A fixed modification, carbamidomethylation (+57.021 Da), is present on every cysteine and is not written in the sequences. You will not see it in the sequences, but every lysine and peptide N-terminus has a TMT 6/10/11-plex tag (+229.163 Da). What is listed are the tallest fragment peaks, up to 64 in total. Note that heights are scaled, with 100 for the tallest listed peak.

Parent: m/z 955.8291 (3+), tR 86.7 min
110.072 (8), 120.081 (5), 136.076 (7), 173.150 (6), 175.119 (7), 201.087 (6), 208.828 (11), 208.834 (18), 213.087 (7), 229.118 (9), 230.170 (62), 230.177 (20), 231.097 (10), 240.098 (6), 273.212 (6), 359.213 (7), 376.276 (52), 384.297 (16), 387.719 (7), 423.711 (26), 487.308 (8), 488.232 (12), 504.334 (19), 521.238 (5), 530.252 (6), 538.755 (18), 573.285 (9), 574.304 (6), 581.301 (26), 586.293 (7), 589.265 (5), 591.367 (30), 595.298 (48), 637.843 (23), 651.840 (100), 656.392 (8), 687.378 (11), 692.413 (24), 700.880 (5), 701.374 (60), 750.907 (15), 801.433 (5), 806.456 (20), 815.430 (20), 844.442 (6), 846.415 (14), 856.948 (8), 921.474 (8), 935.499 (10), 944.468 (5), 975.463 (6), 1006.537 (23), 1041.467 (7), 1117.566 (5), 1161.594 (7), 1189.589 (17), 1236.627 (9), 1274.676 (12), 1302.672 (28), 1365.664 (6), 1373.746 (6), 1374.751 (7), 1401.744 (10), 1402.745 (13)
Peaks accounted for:
376.276,y1 +K
504.334,y2 +Q
591.367,y3 +S
692.413,y4 +T
806.456,y5 +N
935.499,y6 +E
1006.537,y7 +A
1236.627,y9 +TE
1365.664,y10 +E
359.213,b1 +E
846.415,b5
423.711,b5++
975.463,b6 +E
488.232,b6++
538.755,b7++ +T
1189.589,b8 +L
595.298,b8++
1302.672,b9 +L
651.840,b9++
1401.744,b10 +V
701.374,b10++
750.907,b11++ +V
815.430,b12++ +E
487.308,y2-NH3
1117.566,y8-H2O
586.293,b8-H2O++
856.948,b13-H2O++
921.474,b14-H2O++
1161.594,a8
1274.676,a9
1373.746,a10
201.087,EA internal
213.087,ET-H2O internal
229.118,VE internal
231.097,ET internal
230.170,cleaved tag
1374.751,a10 13C
1402.745,b10 13C
ID: ESREDETLLVVETEAENTSQK [confident]
Molecular formula: C114[13C]8H203N29[15N]2O47; Bonds covered: 16 of 20; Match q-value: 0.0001; Protein match: Unconventional myosin-IXb (MYO9B, Q13459); Position in protein: 1196-1216; Order not fixed by the main ion series: S2-D5, T13-E14

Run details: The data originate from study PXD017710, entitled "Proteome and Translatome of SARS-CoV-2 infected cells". Biological source: Homo sapiens. The digest was prepared with trypsin. Fragment spectra were generated by HCD and measured on Q Exactive HF.